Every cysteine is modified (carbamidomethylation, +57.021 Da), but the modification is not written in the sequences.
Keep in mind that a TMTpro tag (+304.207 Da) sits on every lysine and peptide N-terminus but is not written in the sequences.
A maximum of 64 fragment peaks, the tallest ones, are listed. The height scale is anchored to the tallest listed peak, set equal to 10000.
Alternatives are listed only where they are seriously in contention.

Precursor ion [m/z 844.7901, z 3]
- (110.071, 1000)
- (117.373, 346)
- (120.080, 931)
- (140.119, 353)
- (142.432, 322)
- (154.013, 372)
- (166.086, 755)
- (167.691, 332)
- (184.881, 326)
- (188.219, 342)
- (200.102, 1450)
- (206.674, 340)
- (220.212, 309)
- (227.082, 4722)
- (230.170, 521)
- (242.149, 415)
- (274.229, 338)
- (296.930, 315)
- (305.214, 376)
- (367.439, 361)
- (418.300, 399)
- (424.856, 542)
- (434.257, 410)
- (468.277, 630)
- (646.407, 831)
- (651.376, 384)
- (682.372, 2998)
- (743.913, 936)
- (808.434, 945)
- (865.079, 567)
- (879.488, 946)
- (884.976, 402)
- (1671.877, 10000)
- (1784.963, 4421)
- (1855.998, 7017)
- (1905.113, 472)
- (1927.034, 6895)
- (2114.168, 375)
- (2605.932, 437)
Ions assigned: 120.080 [immonium F], 166.086 [y1], 200.102 [internal-QA], 242.149 [internal-QL], 305.214 [intact tag], 418.300 [b1], 646.407 [b3], 1671.877 [b12], 1784.963 [b13], 1855.998 [b14], 1927.034 [b15]
Rank 1: LIDCRPQLANEGIAAIQAGAF, probability 0.70

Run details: Proteins were digested with trypsin. The mass spectrometer was Orbitrap Exploris 480. Fragment m/z values are singly charged equivalents where a charge could be assigned, and as recorded otherwise.